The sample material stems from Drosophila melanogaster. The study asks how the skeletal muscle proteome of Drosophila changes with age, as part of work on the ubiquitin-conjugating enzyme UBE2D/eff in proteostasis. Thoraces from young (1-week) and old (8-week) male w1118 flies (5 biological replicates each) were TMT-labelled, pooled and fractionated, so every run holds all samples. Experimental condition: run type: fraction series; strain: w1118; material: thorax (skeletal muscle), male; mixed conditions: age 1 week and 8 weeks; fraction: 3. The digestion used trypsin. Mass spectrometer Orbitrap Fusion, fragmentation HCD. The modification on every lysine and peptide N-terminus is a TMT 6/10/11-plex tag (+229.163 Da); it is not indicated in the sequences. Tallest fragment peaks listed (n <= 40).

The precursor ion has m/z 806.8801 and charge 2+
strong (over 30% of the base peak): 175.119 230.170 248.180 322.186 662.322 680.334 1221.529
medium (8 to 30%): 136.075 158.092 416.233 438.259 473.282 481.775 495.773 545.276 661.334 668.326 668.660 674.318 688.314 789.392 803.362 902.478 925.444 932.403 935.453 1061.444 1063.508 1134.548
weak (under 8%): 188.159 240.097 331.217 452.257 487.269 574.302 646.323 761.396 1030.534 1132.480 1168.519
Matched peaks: 175.119 is y1 | 322.186 is y2 | 688.314 is y5 | 331.217 is b1 | 925.444 is b6 | 158.092 is y1-NH3 | 136.075 is Y immonium | 230.170 is whole tag
Rank 1: TSYQTDHNDFR
Est. probability: 0.90
Calculated mass: 1611.7480 Da; Share of listed intensity explained: 24%; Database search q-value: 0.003; From protein: GH09980p (pot, Q9VYS2); Taxon: Drosophila melanogaster; Residues whose order the peaks leave open: S2-D6, H7-D9